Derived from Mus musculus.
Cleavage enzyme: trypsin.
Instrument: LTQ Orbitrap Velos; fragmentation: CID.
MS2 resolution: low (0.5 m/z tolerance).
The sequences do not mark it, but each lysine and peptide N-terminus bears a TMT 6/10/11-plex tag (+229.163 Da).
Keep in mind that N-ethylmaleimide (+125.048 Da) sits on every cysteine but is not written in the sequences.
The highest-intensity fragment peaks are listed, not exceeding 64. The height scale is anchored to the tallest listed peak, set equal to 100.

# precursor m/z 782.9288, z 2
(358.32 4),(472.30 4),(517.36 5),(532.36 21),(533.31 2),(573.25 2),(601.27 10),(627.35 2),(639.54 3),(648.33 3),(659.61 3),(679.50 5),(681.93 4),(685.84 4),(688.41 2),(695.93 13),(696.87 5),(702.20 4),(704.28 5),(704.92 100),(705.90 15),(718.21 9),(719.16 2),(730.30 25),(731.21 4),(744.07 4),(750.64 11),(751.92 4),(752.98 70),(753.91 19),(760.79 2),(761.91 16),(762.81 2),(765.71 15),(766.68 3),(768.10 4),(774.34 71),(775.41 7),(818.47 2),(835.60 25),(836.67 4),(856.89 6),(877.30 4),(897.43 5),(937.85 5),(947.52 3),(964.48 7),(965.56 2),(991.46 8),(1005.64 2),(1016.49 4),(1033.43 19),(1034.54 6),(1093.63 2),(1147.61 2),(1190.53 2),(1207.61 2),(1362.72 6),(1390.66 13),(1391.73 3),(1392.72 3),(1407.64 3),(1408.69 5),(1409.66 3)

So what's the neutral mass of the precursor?
Result 1563.843 Da; calc: (m/z − 1.00728) × 2.

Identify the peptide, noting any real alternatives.
QNEEFRPFIR [almost certain, 99%]

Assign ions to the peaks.
b1 (358.32) | b2 (472.30) | y4 (532.36) | y4 isotope (533.31) | a3 (573.25) | b3 (601.27) | y5 (688.41) | b9++ (695.93) | b4 (730.30) | b4 isotope (731.21) | parent-H2O++ (774.34) | y6-NH3 (818.47) | y6 (835.60) | y6 isotope (836.67) | b5 (877.30) | y7-NH3 (947.52) | y7 (964.48) | y7 isotope (965.56) | b6-NH3 (1016.49) | b6 (1033.43) | b6 isotope (1034.54) | y9-NH3 (1190.53) | y9 (1207.61) | a9 (1362.72) | b9 (1390.66) | b9 isotope (1391.73)

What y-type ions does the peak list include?
y4, y5, y6, y7 and y9.

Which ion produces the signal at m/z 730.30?
Ion: b4. m/z: 730.30. Corresponds to the first 4 residues (QNEE), charge 1+.

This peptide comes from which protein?
Protein RER1 (Rer1, Q9CQU3), residues 105 to 114.

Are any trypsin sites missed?
Missed cleavages: none.